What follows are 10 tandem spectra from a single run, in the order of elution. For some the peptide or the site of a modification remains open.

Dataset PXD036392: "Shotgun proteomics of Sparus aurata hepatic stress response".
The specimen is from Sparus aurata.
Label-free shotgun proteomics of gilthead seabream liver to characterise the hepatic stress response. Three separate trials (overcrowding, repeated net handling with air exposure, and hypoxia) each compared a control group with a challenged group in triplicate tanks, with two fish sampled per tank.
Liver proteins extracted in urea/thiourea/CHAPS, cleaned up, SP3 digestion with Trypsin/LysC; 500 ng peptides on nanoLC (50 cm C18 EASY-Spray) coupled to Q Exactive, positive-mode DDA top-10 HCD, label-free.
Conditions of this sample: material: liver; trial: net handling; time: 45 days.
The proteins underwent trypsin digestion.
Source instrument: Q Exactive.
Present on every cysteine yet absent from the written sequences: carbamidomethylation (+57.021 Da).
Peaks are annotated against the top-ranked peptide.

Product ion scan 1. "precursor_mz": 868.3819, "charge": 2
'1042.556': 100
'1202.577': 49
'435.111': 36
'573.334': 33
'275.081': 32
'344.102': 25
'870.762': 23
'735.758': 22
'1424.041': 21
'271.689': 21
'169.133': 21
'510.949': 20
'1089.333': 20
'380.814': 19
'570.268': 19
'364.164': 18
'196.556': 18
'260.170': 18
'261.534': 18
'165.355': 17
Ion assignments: 573.334 [y(5)], 1042.556 [y(10)], 1202.577 [y(11) +C], 275.081 [b(2) +CN], 435.111 [b(3) +C]
Top hit: CNCVCPGTVDTPSLR (confidence 90%)
Order not fixed by the main ion series: C1-N2, P6-D10, T11-R15

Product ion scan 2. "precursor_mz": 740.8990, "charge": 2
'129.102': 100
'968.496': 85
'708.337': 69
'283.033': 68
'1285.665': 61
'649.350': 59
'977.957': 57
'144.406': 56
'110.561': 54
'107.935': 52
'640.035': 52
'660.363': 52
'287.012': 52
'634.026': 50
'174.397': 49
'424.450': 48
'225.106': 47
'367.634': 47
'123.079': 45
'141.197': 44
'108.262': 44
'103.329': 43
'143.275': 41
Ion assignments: 708.337 [y(7)], 968.496 [y(9) +FI], 660.363 [b(6)]
Top hit: KAEAIFIGGGNTFR (confidence 60%)

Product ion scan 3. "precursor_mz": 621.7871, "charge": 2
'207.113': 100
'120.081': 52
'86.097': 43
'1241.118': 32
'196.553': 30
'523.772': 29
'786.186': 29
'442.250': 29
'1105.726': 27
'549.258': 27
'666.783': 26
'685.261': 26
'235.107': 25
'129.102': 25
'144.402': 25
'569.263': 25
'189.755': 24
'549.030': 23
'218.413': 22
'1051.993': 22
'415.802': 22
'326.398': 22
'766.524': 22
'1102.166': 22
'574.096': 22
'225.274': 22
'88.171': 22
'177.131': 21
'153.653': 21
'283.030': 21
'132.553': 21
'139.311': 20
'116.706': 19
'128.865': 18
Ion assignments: 549.258 [y(5)], 235.107 [b(2) +YA], 129.102 [y(1)-H2O], 207.113 [a(2)]
Top hit: YAAMKEGSEEK (confidence 60%)

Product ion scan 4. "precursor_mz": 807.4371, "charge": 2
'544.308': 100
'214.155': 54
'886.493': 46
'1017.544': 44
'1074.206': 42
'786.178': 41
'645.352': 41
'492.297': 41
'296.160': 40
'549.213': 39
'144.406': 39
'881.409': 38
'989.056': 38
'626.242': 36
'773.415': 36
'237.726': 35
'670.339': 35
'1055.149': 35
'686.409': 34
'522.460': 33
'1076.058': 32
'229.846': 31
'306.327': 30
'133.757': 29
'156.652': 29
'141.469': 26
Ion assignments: 773.415 [y(7)], 886.493 [y(8) +L], 1017.544 [y(9) +M]
Top hit: ETIPRMLAELDLGR (confidence 60%)

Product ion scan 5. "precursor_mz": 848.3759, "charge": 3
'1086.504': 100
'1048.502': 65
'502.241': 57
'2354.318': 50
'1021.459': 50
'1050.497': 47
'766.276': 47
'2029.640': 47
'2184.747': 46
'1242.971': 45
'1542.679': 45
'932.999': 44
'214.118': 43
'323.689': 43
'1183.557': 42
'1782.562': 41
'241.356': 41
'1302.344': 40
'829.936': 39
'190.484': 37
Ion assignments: 502.241 [y(4)], 1086.504 [y(9)], 1021.459 [y(18)++], 214.118 [b(2) +VN]
Top hit: VNQCPVNEAGCLDPDVCIHMSK (confidence 60%)

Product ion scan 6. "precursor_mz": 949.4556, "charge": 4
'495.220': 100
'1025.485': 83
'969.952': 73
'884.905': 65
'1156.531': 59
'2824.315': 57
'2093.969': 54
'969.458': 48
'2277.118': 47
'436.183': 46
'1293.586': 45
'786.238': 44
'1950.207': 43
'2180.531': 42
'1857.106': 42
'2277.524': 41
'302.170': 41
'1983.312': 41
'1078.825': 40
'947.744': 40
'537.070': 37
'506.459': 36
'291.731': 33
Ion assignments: 495.220 [y(4)], 1025.485 [y(9)], 1156.531 [y(10) +M], 1293.586 [y(11) +H], 302.170 [b(3) +SIT], 969.458 [b(10)]
Top hit: SITELGGSSHLFGTDGGIQGLGGSATTHMSTQTISCTK (confidence 60%)

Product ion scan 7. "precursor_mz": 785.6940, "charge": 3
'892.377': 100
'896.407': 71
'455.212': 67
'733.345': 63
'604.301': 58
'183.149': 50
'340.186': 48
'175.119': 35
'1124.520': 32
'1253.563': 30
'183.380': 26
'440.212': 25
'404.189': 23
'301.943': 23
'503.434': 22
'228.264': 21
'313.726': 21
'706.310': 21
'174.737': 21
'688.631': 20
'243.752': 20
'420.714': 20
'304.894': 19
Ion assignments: 175.119 [y(1) +R], 404.189 [y(3) +ND], 604.301 [y(5) +TV], 733.345 [y(6) +E], 896.407 [y(7) +Y], 1124.520 [y(9) +DL], 1253.563 [y(10) +E], 706.310 [b(6)], 892.377 [b(8) +GE], 340.186 [EPI internal], 440.212 [PDVQ internal], 455.212 [PIED internal]
Top hit: EHPDVQGEPIEDLYETVNDR (confidence 90%)
Order not fixed by the main ion series: E1-Q6, G7-E8, P9-I10, D12-L13, T16-V17, N18-D19

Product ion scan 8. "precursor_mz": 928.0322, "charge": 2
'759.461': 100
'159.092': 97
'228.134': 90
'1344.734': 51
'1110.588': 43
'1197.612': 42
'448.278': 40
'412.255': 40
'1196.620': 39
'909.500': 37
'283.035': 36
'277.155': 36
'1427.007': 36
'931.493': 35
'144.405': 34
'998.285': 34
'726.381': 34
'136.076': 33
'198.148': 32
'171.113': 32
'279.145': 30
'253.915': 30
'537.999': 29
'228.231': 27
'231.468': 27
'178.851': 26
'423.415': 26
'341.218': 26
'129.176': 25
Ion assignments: 448.278 [y(4)], 759.461 [y(7) +PTI], 1344.734 [y(13)], 228.134 [b(2) +LN], 341.218 [b(3) +L], 412.255 [b(4) +A]
Top hit: LNLAVADANTLPTISITK (confidence 90%)
Order not fixed by the main ion series: L1-N2, A6-L11, P12-I14, S15-K18

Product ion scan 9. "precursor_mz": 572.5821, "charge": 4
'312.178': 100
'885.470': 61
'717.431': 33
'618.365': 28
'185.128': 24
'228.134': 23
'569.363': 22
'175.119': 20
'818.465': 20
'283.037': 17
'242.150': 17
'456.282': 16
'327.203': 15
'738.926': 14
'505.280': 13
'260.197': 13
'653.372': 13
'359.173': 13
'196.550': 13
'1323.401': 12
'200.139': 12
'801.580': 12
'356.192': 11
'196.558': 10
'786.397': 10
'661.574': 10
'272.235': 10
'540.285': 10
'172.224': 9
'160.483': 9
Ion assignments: 175.119 [y(1) +R], 312.178 [y(2) +H], 540.285 [y(4) +ID], 653.372 [y(5) +I], 738.926 [y(13)++], 185.128 [b(2) +LA], 228.134 [GGI internal], 356.192 [LQN internal]
Top hit: LALQNIASMVRPGGILIIDHR (confidence 90%)
Order not fixed by the main ion series: L1-A2, L3-S8, M9-L16, I18-D19

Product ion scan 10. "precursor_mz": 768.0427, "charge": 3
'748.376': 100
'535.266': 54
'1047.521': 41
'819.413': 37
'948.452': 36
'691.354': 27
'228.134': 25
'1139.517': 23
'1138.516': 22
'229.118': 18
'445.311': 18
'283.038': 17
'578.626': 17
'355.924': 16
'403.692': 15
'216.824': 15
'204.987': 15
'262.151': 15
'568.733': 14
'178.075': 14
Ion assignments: 262.151 [y(2) +SR], 535.266 [y(4) +LC], 691.354 [y(6) +GV], 748.376 [y(7) +G], 819.413 [y(8) +A], 948.452 [y(9) +E], 1047.521 [y(10) +V], 228.134 [b(2) +VQ], 1138.516 [b(11)-H2O], 229.118 [VE internal], 1139.517 [b(11)-H2O isotope]
Top hit: VQGTGPDWVDTVVEAGGVLCSR (confidence 90%)
Order not fixed by the main ion series: V1-Q2, G3-V12, G17-V18, L19-C20, S21-R22